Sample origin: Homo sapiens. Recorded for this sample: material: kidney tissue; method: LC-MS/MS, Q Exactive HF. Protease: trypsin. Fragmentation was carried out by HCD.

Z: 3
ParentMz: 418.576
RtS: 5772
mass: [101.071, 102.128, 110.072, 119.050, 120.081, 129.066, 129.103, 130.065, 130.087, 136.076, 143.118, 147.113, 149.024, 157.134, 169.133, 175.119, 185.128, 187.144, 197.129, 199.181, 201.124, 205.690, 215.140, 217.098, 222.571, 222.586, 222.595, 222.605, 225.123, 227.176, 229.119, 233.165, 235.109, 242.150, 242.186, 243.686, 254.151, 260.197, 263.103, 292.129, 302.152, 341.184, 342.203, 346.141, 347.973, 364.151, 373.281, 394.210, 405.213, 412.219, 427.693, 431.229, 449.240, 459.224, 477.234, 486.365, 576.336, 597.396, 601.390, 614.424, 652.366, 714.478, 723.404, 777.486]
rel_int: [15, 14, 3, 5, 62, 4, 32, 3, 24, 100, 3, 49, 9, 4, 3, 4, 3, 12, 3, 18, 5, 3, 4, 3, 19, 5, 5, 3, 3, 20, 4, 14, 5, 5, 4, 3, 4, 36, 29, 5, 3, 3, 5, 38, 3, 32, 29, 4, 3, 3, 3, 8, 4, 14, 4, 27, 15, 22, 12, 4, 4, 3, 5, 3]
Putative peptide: FDTIYQILLK, confident, 99%
Bond coverage: 8 of 9
Organism: Homo sapiens
Observed mass: 1252.706 Da
Fragment matches: Imm-Q at 101.071 | Imm-F at 120.081 | y1-H2O at 129.103 | y1-NH3 at 130.087 | Imm-Y at 136.076 | y1 at 147.113 | y3(2+) at 187.144 | int(TI-H2O) at 197.129 | int(IL-CO) at 199.181 | int(TI) at 215.140 | int(IL) at 227.176 | a2 at 235.109 | int(QI) at 242.150 | y2-H2O at 242.186 | y4(2+) at 243.686 | y2 at 260.197 | b2 at 263.103 | int(YQ) at 292.129 | b3-H2O at 346.141 | b3 at 364.151 | y3 at 373.281 | int(IYQ) at 405.213 | a4 at 449.240 | b4-H2O at 459.224 | b4 at 477.234 | y4 at 486.365 | y5-NH3 at 597.396 | y5 at 614.424 | y6 at 777.486